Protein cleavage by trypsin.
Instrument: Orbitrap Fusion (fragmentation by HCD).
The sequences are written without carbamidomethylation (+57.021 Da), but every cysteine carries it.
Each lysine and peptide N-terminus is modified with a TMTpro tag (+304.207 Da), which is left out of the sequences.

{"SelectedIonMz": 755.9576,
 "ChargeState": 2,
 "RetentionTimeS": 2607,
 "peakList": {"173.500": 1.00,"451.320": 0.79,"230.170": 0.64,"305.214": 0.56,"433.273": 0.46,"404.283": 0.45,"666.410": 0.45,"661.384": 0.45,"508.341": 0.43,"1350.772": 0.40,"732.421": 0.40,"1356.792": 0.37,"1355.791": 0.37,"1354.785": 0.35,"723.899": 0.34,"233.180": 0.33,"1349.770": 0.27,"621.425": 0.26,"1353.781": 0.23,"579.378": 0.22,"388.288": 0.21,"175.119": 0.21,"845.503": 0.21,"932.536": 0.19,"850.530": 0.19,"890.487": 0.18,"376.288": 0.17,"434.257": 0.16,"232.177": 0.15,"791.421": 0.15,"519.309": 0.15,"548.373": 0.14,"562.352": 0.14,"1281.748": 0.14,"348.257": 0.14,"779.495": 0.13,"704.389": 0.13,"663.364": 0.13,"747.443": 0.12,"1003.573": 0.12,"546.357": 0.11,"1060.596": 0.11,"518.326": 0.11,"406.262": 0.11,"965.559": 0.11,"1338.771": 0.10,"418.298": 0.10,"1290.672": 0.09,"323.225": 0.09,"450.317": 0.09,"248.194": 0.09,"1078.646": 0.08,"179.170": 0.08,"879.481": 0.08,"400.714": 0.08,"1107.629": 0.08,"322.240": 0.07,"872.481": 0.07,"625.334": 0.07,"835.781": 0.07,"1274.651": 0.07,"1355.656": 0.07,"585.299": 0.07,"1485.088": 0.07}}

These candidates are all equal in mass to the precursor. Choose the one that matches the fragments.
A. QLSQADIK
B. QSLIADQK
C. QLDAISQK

Candidate C. Tally of matched b and y ions: 6 for A, 6 for B and 14 for C.

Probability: 99%
Annotated peaks:
mz,ion
305.214,cleaved tag
433.273,b_1
451.320,y_1
546.357,b_2
562.352,y_2-NH3
579.378,y_2
661.384,b_3
666.410,y_3
732.421,b_4
747.443,prec-NH3++
779.495,y_4
845.503,b_5
850.530,y_5
932.536,b_6
965.559,y_6
1060.596,b_7
1078.646,y_7
Looks chimeric with: VNGESVIGK [z=2] - y_2 508.341, b_2 518.326, y_3 621.425, b_4 704.389, b_5 791.421, b_6 890.487, b_7 1003.573, y_8 1107.629